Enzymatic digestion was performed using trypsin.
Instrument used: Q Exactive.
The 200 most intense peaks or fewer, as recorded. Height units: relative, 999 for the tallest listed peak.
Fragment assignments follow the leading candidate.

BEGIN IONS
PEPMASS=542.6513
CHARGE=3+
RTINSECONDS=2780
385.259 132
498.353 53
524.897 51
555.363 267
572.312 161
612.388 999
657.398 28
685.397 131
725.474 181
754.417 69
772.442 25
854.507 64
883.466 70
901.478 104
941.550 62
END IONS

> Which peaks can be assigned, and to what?
y3 = 385.259; y4 = 498.353; y5 = 555.363; b5 = 572.312; y6 = 612.388; b6 = 685.397; y7 = 725.474; b7-H2O = 754.417; b7 = 772.442; y8 = 854.507; b8-H2O = 883.466; b8 = 901.478; y9 = 941.550

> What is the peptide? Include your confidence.
TM[Oxidation]LPLLSELGGIIPR
Match probability: 99%
Runners-up: none

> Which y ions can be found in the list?
y3, y4, y5, y6, y7, y8 and y9.

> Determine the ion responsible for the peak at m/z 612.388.
m/z 612.388 is assigned as y6, that is, the last 6 residues (GGIIPR), charge 1+.

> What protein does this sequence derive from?
Phytyl ester synthase 1, chloroplastic (PES1, Q9ZVN2), residues 287 to 301.

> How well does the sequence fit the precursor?
That is an error of +6.1 ppm, since the calculated m/z is 542.6480.